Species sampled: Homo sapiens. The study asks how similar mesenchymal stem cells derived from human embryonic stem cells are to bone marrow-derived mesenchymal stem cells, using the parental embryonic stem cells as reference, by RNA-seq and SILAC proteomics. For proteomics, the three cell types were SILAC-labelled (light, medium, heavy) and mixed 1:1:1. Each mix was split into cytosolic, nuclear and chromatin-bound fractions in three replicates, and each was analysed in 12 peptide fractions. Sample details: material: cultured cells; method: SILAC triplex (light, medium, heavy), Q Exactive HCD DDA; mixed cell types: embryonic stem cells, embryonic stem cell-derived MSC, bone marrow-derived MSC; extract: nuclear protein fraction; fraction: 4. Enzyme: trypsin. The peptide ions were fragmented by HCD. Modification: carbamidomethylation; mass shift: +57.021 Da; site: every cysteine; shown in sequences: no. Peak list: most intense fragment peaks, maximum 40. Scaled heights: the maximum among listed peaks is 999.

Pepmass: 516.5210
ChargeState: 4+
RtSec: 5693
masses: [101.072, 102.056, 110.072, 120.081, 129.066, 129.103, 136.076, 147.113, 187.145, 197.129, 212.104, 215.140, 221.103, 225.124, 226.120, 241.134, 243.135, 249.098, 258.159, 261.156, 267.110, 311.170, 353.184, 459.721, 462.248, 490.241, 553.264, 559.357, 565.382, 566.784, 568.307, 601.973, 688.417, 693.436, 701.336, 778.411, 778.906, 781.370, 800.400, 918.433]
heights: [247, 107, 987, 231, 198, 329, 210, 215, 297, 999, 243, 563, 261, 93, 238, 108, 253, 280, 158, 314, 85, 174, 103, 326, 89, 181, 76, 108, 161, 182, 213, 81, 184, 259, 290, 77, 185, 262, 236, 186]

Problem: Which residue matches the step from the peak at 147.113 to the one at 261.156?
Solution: The separation is 114.043, consistent with asparagine (N) at residue mass 114.043.

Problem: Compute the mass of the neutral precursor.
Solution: Mass (neutral) 2062.055 Da, computed as (m/z − 1.00728) × 4.

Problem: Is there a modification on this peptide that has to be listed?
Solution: No, none.

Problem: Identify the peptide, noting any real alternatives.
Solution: EIQHPNVITLHEVYENK (0.99)

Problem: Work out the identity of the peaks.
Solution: 110.072: immonium H, 215.140: a2, 129.103: y1-H2O, 459.721: y7²⁺, 261.156: y2, 701.336: b6-H2O, 249.098: internal HE-H2O, 781.370: y6, 243.135: b2, 101.072: immonium Q, 212.104: internal PN, 800.400: b7-H2O, 147.113: y1, 136.076: immonium Y, 918.433: y7, 566.784: y9²⁺, 490.241: b4-H2O, 311.170: internal PNV, 102.056: a1, 353.184: b3-H2O, 225.124: b2-H2O, 267.110: internal HE, 778.411: y13²⁺, 553.264: y4

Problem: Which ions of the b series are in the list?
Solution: b2.

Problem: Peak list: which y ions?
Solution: y1, y2, y4, y6, y7, y9 and y13.

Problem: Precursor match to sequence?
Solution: Calc. m/z 516.5194, error +3.2 ppm.

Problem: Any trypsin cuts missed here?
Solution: The peptide contains none.